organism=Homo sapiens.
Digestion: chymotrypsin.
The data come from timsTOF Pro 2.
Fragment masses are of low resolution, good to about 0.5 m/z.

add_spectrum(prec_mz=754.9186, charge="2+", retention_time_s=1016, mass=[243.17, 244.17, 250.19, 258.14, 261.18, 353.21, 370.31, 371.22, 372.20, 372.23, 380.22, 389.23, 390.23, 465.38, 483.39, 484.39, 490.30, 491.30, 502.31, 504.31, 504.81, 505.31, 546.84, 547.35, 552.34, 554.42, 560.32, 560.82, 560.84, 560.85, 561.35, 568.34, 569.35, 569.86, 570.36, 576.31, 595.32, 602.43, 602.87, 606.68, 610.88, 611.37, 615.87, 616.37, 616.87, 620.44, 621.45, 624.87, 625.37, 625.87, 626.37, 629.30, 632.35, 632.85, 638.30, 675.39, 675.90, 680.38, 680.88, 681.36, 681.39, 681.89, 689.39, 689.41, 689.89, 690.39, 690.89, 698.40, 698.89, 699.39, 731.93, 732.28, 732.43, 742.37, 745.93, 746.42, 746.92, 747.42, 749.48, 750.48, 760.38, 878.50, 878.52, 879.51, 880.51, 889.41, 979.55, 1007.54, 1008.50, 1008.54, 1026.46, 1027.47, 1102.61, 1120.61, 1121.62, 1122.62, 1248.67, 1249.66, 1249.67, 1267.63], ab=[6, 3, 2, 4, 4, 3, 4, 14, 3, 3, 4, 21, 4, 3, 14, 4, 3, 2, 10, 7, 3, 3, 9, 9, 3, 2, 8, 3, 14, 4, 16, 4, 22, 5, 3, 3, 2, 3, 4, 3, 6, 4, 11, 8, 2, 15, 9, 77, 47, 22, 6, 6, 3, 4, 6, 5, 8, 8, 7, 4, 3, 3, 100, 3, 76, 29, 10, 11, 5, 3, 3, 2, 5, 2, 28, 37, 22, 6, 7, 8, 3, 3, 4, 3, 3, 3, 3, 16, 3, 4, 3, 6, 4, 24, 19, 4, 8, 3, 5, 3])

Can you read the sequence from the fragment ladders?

Precursor (2+) at m/z 754.9186: neutral mass 1507.823 Da.

Here is the y series, read from the C-terminus and starting from water plus a proton (19.018):
y2 261.18: +242.16 = tentatively E + L/I, or K/Q + N, order unknown
y3 389.23: +128.05 = K/Q
y4 502.31: +113.08 = L/I
y6 760.38: +258.07 = maybe E + E
y7 889.41: +129.03 = E
y8 1026.46: +137.05 = H
y10 1267.63: +241.17 = tentatively K/Q + L/I, order unknown
End of the y ladder to MH+: 241.20 = tentatively K/Q + L/I, order unknown

From a start of one proton (1.007), the b ions read from the N-terminal end:
b? 370.31: +369.30 = a stretch that the mass alone does not identify
b? 483.39: +113.08 = L/I
b? 620.44: +137.05 = H
b? 749.48: +129.04 = E
b? 878.52: +129.04 = E
b? 1007.54: +129.02 = E
b? 1120.61: +113.07 = L/I
b? 1248.67: +128.06 = K/Q
Whole peptide (MH+, less water) minus the last b ion: 242.15 = tentatively E + L/I, or K/Q + N, order unknown

The complement of y 1267.63 lies 128.10 from b 370.31: K/Q

So far the sequence reads (241.20 Da)(K/Q)LHEEEL(K/Q)(242.16 Da), with masses in place of the unread parts. Each L may be isoleucine.

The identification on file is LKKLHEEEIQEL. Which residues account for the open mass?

The gap of 241.20 is LK, calculated 241.179.
The gap of 242.16 is EL, calculated 242.127.
The whole peptide comes to 1507.825 Da, against 1507.823 measured.

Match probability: 99%
Matched peaks: y_2-H2O at 243.17, y_2 at 261.18, b_3-NH3 at 353.21, b_3 at 370.31, y_3-H2O at 371.22, y_3 at 389.23, y_3 M+1 at 390.23, b_4-H2O at 465.38, b_4 at 483.39, y_4 at 502.31, b_9²⁺ at 560.84, b_5-H2O at 602.43, b_5 at 620.44, b_10²⁺ at 624.87, b_11²⁺ or y_11-H2O²⁺ at 689.39, y_11²⁺ at 698.40, b_6-NH3 at 732.43, y_6-H2O at 742.37, precursor-H2O²⁺ at 745.93, b_6 at 749.48, y_6 at 760.38, b_7 at 878.52, y_7 at 889.41, a_8 at 979.55, b_8 at 1007.54, y_8 at 1026.46, b_9-H2O at 1102.61, b_9 at 1120.61, b_9 M+1 at 1121.62, b_10 at 1248.67, y_10 at 1267.63